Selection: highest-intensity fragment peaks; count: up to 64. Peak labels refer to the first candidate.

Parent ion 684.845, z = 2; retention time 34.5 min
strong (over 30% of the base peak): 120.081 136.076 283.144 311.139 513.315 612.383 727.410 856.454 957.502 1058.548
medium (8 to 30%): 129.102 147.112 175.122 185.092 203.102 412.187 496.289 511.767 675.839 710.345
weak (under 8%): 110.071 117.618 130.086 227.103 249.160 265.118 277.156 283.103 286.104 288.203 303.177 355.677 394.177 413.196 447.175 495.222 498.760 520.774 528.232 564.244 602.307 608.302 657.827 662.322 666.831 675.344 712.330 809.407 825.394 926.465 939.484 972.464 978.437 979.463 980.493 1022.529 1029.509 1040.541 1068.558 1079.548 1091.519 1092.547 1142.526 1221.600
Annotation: 1058.548 y10, 283.144 a2, 136.076 imm(Y), 513.315 y5, 957.502 y9, 120.081 imm(F), 727.410 y7, 856.454 y8, 612.383 y6, 311.139 b2, 675.839 parent-18(2+), 412.187 b3, 185.092 internal TT-18, 496.289 y5-17, 203.102 internal TT, 265.118 internal YT, 602.307 y11-18(2+), 447.175 internal TTED, 303.177 y3, 394.177 b3-18, 495.222 b4-18, 520.774 y10-18(2+), 1040.541 y10-18, 939.484 y9-18
Rank 1: FYTTEDVPLGAR - 0.99
Intensity explained: 77%
Backbone bonds with an ion: 7 of 11
Measured neutral mass: 1367.675 Da
Likely interfering peptide: YPDAHQLFVGNVPHDVDK (3+, m/z 684.34): 147.112 y1, 710.345 y6, 825.394 b7, 972.464 b8, 1079.548 y10

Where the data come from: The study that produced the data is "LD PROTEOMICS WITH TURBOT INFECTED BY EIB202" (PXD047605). Taxon: Scophthalmus maximus. Recorded for this sample: material: liver lipid droplets; time: 48 hours post-injection; treatment: PBS injection (control). Digestion: trypsin. Instrument: Q Exactive HF, HCD.